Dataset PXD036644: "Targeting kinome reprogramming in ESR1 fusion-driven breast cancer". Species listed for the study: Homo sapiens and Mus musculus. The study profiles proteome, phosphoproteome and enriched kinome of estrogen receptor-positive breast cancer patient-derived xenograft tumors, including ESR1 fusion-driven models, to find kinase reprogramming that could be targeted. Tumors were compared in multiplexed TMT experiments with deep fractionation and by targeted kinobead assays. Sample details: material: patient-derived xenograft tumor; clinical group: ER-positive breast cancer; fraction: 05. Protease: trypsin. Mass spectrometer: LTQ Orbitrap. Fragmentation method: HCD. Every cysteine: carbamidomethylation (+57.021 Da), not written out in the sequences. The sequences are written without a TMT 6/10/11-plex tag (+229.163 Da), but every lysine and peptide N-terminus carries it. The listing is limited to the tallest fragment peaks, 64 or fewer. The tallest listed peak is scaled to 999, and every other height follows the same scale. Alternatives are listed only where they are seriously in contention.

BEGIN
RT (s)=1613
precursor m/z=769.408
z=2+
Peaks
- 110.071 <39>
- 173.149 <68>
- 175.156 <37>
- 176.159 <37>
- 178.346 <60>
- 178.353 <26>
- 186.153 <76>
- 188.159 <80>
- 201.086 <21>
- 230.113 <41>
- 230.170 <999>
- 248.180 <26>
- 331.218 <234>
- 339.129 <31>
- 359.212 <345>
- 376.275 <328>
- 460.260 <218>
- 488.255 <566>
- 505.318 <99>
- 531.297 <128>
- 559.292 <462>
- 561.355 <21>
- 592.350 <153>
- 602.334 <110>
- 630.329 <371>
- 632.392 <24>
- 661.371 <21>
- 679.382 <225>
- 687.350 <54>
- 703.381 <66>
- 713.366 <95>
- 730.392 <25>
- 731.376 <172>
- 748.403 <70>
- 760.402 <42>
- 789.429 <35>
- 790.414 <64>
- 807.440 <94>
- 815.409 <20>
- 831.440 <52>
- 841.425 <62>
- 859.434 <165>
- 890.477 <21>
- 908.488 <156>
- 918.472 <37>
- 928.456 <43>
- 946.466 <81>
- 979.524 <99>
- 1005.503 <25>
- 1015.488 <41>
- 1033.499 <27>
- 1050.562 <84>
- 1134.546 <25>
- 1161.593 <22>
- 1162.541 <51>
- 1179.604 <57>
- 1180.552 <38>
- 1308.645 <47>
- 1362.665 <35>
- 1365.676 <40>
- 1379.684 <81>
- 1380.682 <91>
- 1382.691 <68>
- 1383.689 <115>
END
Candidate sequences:
#1 EEAATQSSEK (very high, 99%)
Mods: only the fixed ones | Formula: C58[13C]8H110N14[15N]2O25 | Theoretical neutral mass: 1536.8037 Da | Explained intensity: 83% | Bond coverage: 9 of 9 | Species: Homo sapiens | Measured neutral mass: 1536.801 Da
Fragment ions: 201.09 is internal-EA, 230.11 is internal-TQ, 230.17 is tag ion, 331.22 is a(1), 359.21 is b(1), 376.28 is y(1), 460.26 is a(2), 488.26 is b(2), 505.32 is y(2), 531.30 is a(3), 559.29 is b(3), 592.35 is y(3), 602.33 is a(4), 630.33 is b(4), 661.37 is y(4)-H2O, 679.38 is y(4), 703.38 is a(5), 713.37 is b(5)-H2O, 731.38 is b(5), 760.40 is prec-H2O^2+, 789.43 is y(5)-H2O, 790.41 is y(5)-NH3, 807.44 is y(5), 831.44 is a(6), 841.43 is b(6)-H2O, 859.43 is b(6), 890.48 is y(6)-H2O, 908.49 is y(6), 918.47 is a(7), 928.46 is b(7)-H2O, 946.47 is b(7), 979.52 is y(7), 1005.50 is a(8), 1015.49 is b(8)-H2O, 1033.50 is b(8), 1050.56 is y(8), 1134.55 is a(9), 1161.59 is y(9)-H2O, 1162.54 is b(9), 1179.60 is y(9)